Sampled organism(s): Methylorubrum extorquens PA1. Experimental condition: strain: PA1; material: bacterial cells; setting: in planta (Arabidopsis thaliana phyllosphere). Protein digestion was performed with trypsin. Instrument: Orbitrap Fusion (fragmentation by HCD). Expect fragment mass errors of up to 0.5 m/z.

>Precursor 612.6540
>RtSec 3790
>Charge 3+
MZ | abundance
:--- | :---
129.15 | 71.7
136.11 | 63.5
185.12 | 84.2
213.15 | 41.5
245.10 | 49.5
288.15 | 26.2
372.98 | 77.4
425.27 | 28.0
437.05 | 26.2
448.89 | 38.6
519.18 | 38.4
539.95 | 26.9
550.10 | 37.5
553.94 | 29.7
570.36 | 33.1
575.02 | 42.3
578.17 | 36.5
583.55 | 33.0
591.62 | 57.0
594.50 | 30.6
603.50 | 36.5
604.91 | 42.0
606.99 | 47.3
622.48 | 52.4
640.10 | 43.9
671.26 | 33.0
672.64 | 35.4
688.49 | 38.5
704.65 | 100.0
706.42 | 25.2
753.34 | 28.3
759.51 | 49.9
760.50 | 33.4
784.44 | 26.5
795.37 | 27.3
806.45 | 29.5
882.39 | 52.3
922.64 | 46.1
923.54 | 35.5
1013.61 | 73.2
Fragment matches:
288.15  y5++
688.49  y6
759.51  y7
922.64  y8
704.65  y12++
575.02  b10++
753.34  b13++
129.15  y1-H2O
784.44  b7-NH3
606.99  precursor-H2O+++
136.11  imm Y
Best hit: EGLEPM[+15.9949]KLYAIDEAIK - highly likely
Modified residues: oxidation on M6; Calculated mass: 1834.9387 Da; Error: +0.8 ppm; Explained intensity: 31%; Bonds covered: 6 of 15; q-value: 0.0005; Source protein: Large ribosomal subunit protein uL1 (rplA, A9W8M1); Position in protein: 13-28; Taxon: Methylorubrum extorquens